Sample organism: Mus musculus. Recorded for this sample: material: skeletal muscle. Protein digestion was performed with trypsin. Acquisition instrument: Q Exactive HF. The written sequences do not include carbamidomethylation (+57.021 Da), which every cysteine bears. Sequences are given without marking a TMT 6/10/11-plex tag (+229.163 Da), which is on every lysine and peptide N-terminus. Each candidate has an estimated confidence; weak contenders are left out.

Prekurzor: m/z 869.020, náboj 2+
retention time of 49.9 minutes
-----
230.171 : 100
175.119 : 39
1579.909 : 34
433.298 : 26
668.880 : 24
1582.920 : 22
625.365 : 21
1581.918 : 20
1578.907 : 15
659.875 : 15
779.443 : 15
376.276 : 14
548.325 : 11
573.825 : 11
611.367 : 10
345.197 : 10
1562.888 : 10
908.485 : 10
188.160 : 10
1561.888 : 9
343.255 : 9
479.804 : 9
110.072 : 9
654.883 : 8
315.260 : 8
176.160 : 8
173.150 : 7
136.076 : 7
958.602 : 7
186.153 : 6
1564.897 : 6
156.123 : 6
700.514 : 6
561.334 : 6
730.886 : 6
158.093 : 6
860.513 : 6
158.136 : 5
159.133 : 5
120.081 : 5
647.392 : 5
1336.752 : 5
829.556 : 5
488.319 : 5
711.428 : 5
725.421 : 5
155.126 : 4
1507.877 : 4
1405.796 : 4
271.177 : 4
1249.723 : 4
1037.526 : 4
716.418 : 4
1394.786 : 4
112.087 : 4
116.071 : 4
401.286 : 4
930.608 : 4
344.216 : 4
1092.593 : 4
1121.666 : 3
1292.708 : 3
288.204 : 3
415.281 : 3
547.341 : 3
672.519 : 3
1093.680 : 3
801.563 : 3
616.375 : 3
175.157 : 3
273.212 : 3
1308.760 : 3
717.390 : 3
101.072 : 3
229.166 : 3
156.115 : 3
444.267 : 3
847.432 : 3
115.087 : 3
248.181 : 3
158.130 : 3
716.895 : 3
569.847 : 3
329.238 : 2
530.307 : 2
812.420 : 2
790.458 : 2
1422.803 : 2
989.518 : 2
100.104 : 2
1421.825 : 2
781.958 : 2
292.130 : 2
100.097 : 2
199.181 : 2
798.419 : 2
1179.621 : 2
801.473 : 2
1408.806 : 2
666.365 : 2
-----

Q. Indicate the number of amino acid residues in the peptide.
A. 10 residues.

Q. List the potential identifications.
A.
1. LKEEYQSLIR [99%]

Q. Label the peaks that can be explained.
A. 230.171 [intact tag], 175.119 [y1], 668.880 [b7++], 625.365 [b6++], 659.875 [b7-H2O++], 779.443 [y6], 908.485 [y7], 343.255 [b1], 315.260 [a1], 136.076 [imm(Y)], 958.602 [b4], 700.514 [b2], 561.334 [b5++], 158.093 [y1-NH3], 860.513 [p-NH3++], 1336.752 [b7], 829.556 [b3], 488.319 [y4], 725.421 [b8++], 271.177 [y2-NH3], 1249.723 [b6], 1037.526 [y8], 716.418 [b8-H2O++], 1394.786 [y9], 112.087 [imm(R-NH3)], 401.286 [y3], 930.608 [a4], 1121.666 [b5], 288.204 [y2], 672.519 [a2], 801.563 [a3], 616.375 [y5], 1308.760 [a7], 101.072 [imm(Q)], 781.958 [b9++]